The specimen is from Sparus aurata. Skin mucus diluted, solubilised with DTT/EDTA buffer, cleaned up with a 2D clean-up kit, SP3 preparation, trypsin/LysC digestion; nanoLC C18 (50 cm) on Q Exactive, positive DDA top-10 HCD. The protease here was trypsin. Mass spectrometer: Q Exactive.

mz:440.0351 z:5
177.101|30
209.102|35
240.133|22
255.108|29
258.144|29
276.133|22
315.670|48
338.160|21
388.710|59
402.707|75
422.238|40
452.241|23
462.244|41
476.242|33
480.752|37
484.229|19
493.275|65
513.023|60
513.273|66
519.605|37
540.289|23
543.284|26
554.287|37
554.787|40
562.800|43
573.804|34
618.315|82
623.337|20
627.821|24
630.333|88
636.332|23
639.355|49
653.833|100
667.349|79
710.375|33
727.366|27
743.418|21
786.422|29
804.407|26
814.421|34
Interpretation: FDRPGQLHVGFQAIHAFQK
Confidence in the match: confident, 99%
Molecular formula: C102H150N30O25 | Theoretical neutral mass: 2195.1388 Da | Mass error: +0.1 ppm | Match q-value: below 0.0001 | Source protein: E1 ubiquitin-activating enzyme (uba1, A0A671UQN0) | Location: 356-374 | Protein's organism: Sparus aurata | Residues the ladder does not order: F1-L7, Q12-A13, F17-K19
Peak assignments:
258.144: y2-NH3
315.670: y5 2+
422.238: y3
476.242: b8 2+
484.229: int. HAFQ
493.275: y4
554.287: b10 2+
554.787: b10 2+ M+1
573.804: y10 2+
623.337: y11 2+
627.821: b11 2+
630.333: y5
727.366: b13 2+
743.418: y6
786.422: a7
814.421: b7